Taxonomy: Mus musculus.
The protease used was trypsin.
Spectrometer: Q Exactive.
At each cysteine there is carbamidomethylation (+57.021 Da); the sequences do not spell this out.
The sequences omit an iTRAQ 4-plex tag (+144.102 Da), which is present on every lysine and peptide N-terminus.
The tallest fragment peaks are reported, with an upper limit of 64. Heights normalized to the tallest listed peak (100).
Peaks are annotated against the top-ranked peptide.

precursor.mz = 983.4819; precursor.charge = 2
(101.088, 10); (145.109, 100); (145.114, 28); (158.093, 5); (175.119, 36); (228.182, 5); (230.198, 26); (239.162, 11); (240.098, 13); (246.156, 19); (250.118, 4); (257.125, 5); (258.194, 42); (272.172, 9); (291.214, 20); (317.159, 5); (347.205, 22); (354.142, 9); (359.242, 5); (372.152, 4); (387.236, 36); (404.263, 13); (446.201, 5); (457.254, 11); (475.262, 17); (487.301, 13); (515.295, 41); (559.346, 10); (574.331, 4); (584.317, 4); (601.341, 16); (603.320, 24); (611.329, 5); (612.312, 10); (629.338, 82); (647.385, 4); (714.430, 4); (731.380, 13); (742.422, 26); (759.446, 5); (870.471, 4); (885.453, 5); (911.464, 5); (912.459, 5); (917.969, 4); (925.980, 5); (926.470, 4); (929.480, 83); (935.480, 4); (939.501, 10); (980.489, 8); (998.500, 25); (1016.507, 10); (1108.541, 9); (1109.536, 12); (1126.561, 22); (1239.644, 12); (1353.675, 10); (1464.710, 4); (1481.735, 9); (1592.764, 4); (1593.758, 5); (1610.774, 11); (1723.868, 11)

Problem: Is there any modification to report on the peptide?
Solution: Yes. Reportable: phosphorylation on S7.

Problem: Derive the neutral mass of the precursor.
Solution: 1964.949 Da, which is the difference m/z − 1.00728 multiplied by 2.

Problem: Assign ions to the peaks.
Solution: y1 175.119, y2 246.156, y3 347.205, y4 475.262, y5 603.320, y6 731.380, y8 929.480, b1 258.194, b2 387.236, b3 515.295, b4 629.338, b5 742.422, y1-NH3 158.093, y4-H2O 457.254, y8-H2O 911.464, y8-NH3 912.459, y9-H3PO4 998.500, y10-H3PO4 1126.561, y11-H3PO4 1239.644, y13-H3PO4 1481.735, b4-H2O 611.329, b4-NH3 612.312, b7-H3PO4 939.501, a1 230.198, a2 359.242, a3 487.301, a4 601.341, a5 714.430, int(QQ) 257.125, int(EQN-H2O) 354.142, int(EQN) 372.152, cleaved tag 145.109

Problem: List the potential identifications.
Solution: IEQNLQS[Phospho]PTQQQTAR
Est. probability: 99%

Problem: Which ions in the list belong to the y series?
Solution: y1, y2, y3, y4, y5, y6 and y8.

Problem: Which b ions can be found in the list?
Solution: b1, b2, b3, b4 and b5.

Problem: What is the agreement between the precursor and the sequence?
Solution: Expected m/z 983.4792; deviation +2.7 ppm.

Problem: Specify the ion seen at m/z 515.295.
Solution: m/z 515.295 is identified as b3, representing the first 3 residues (IEQ), charge 1+.